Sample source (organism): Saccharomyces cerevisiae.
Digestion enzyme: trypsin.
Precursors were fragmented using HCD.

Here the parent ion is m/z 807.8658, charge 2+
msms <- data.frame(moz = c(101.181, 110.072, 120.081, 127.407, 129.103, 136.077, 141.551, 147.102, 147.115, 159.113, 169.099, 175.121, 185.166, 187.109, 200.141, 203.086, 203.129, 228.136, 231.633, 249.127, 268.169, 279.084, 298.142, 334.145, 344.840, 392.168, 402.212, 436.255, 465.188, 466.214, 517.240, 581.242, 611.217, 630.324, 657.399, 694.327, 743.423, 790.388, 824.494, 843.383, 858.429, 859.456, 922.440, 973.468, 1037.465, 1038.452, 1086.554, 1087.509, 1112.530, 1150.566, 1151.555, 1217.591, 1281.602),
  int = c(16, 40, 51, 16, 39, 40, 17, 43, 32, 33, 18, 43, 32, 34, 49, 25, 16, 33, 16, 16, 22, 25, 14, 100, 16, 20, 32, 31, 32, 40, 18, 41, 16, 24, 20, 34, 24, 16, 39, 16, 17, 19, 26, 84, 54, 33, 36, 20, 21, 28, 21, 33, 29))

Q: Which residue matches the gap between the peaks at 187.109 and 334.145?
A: The gap equals 147.036 and corresponds to methionine (M) with oxidation, which has a residue mass of 147.035.

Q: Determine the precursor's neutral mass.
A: The value is 1613.717 Da, the product of (m/z − 1.00728) and 2.

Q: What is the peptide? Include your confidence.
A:
#1 SVM(+15.99)MIDDLLDSGM(+15.99)R (very strong)

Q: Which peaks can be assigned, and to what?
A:
159.113  a(2)
169.099  b(2)-18
175.121  y(1)
187.109  b(2)
334.145  b(3)
392.168  M(+15.99)MI internal
402.212  y(4)-64
465.188  b(4)
466.214  y(4)
517.240  y(5)-64
581.242  y(5)
630.324  y(6)-64
694.327  y(6)
790.388  y(7)-17
922.440  y(8)
973.468  y(9)-64
1037.465  y(9)
1086.554  y(10)-64
1217.591  y(11)-64
1281.602  y(11)

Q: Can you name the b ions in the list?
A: b2, b3 and b4.

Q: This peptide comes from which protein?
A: Altered inheritance of mitochondria protein 18, mitochondrial (AIM18, P38884), residues 184 to 197.

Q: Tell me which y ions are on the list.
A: y1, y4, y5, y6, y8, y9 and y11.